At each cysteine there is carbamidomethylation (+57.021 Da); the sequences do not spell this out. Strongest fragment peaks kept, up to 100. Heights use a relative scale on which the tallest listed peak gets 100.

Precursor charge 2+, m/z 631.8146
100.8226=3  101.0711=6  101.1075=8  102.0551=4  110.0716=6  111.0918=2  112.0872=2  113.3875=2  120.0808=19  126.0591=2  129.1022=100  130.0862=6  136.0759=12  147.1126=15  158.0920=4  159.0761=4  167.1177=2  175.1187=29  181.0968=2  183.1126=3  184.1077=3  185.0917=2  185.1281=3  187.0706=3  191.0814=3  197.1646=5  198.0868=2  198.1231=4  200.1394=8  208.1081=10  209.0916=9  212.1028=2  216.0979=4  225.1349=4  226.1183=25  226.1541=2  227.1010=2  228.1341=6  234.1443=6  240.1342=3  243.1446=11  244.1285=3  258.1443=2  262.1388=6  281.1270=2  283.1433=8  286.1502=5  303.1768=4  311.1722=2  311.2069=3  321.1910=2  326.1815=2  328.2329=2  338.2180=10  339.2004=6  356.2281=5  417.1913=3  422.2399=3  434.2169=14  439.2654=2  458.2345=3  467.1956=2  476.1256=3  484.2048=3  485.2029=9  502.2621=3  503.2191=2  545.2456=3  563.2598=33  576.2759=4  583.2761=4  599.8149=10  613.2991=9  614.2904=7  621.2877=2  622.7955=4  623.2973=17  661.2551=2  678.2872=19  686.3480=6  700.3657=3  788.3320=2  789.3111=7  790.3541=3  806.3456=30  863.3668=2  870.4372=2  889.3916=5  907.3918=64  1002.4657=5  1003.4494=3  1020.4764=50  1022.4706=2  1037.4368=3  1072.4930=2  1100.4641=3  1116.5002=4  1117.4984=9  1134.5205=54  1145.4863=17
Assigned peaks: 175.1187 -> y1, 303.1768 -> y2, 434.2169 -> y3, 563.2598 -> y4, 678.2872 -> y5, 806.3456 -> y6, 907.3918 -> y7, 1020.4764 -> y8, 1134.5205 -> y9, 243.1446 -> b2, 356.2281 -> b3, 700.3657 -> b6, 158.0920 -> y1-NH3, 286.1502 -> y2-NH3, 417.1913 -> y3-NH3, 545.2456 -> y4-H2O, 661.2551 -> y5-NH3, 788.3320 -> y6-H2O, 789.3111 -> y6-NH3, 1002.4657 -> y8-H2O, 1003.4494 -> y8-NH3, 1116.5002 -> y9-H2O, 1117.4984 -> y9-NH3, 225.1349 -> b2-H2O, 226.1183 -> b2-NH3, 338.2180 -> b3-H2O, 339.2004 -> b3-NH3, 439.2654 -> b4-H2O, 101.1075 -> a1, 328.2329 -> a3, 623.2973 -> precursor-NH3^2, 200.1394 -> internal-NL-CO, 228.1341 -> internal-NL, 101.0711 -> immonium Q, 102.0551 -> immonium E, 112.0872 -> immonium R-NH3
Likeliest peptide: KNLTQDEMQR (99%)
Formula: C50H87N17O19S
Theoretical neutral mass: 1261.6085 Da
Precursor mass error: +4.9 ppm
Protein: Eukaryotic translation initiation factor 3 subunit A (EIF3A, Q14152)
Residues: 308-317
Taxon: Homo sapiens
Measured neutral mass: 1261.615 Da

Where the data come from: Species: Homo sapiens. Conditions of this sample: strain: VCaP; material: prostate cancer cell line. Proteins were cut into peptides with trypsin. Peptides were fragmented with HCD and the spectra were recorded on Q Exactive Plus.